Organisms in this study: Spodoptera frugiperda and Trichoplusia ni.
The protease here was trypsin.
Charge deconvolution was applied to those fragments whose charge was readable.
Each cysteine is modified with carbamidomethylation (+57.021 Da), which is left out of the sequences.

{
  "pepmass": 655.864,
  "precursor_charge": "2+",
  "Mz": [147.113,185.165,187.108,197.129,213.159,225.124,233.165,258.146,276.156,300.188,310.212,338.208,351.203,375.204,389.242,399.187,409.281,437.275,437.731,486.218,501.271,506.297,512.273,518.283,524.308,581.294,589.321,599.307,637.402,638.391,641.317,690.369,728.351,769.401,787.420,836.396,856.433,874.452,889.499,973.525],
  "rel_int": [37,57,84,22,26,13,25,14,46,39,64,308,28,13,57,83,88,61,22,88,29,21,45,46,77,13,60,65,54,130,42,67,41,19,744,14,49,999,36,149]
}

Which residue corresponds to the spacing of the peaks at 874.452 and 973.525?
Between the peaks lies a gap of 99.073, matching valine (V), for which the residue mass is 99.068.

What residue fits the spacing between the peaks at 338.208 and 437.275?
With a residue mass of 99.068, valine (V) matches the gap of 99.067.

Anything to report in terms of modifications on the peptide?
Yes, it has cyclisation to pyroglutamate on the N-terminus.

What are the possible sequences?
[Gln->pyro-Glu]-QLLVSPTAEIEK
Posterior probability: 0.99
Alternatives: n/a

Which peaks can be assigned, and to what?
y1 = 147.11, y2 = 276.16, y3 = 389.24, y4 = 518.28, y5 = 589.32, y6 = 690.37, y7 = 787.42, y8 = 874.45, y8++ = 437.73, y9 = 973.53, b2 = 225.12, b3 = 338.21, b4 = 437.28, b5 = 524.31, y2-H2O = 258.15, y8-H2O = 856.43, b5-H2O = 506.30, a2 = 197.13, a3 = 310.21, a4 = 409.28, int. LV-CO = 185.17, int. VS = 187.11, int. LV = 213.16, int. PTAE = 399.19, int. PTAEI = 512.27, int. PTAEIE = 641.32

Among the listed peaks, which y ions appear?
y1, y2, y3, y4, y5, y6, y7, y8 and y9.

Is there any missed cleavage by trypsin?
It has none.

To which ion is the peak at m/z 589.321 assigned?
m/z 589.321, ion y5, the last 5 residues (AEIEK), charge 1+.

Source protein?
Adipocyte plasma membrane-associated protein-like (LOC113504763, A0A7E5WQS1, Trichoplusia ni), residues 158 to 169; the same sequence is also encoded elsewhere (other genes: 2).